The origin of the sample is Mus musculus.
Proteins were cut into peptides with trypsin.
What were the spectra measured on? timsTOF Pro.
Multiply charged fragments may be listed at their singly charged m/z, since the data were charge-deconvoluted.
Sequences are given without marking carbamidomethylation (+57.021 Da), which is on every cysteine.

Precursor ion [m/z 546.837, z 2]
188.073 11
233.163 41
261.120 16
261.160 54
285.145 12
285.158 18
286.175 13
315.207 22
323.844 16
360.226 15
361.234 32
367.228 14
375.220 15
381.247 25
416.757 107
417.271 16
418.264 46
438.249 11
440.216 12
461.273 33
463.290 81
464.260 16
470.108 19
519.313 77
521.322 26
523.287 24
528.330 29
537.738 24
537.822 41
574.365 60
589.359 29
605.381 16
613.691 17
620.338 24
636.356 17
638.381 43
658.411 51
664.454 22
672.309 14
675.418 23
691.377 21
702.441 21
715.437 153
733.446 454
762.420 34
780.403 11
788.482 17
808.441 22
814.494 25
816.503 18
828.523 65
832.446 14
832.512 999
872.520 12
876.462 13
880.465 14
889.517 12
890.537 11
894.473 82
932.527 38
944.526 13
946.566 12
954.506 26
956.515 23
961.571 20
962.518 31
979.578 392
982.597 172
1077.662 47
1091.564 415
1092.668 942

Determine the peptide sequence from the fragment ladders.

The neutral mass of the precursor (m/z 546.837, 2+) is 1091.659 Da.

y series, C-terminal residue first, counted from water plus a proton (19.018):
y? 418.264: +399.246 = a stretch that the mass alone does not identify
y? 519.313: +101.049 = T
y? 733.446: +214.133 = tentatively L/I + T, order unknown
y? 832.512: +99.066 = V
y? 979.578: +147.066 = F
What remains between the final y ion and the whole peptide (MH+)? 113.09 = L/I

b series, read from the N-terminus, starting from a proton (1.007):
b2 261.160: +260.153 = tentatively F + L/I, order unknown
b3 360.226: +99.066 = V
b? 574.365: +214.139 = tentatively L/I + T, order unknown
b? 675.418: +101.053 = T
b? 788.482: +113.064 = L/I
b? 946.566: +158.084 = tentatively A + S, or G + T, order unknown
Delta mass, final b ion to full peptide (MH+ minus water): 128.09 = K

Sequence with mass gaps: LFV{214.139}TL{158.084}K. L = Leu or Ile.

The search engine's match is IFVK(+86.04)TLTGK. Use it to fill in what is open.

The gap of 214.139 is K(+86.04), calculated 214.132.
The gap of 158.084 is TG, calculated 158.069.
The whole peptide comes to 1091.659 Da, against 1091.659 measured.

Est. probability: 0.90
Peak labels:
a2	233.163
b2	261.160
b3	360.226
y6(2+)	367.228
y7(2+)	416.757
y4	418.264
internal FVK(+86.04)	461.273
y5	519.313
precursor-H2O(2+)	537.822
b4	574.365
b5	675.418
y6-H2O	715.437
y6	733.446
b6	788.482
y7-H2O	814.494
y7	832.512
b7-NH3	872.520
b8	946.566
y8-H2O	961.571
y8	979.578
precursor	1092.668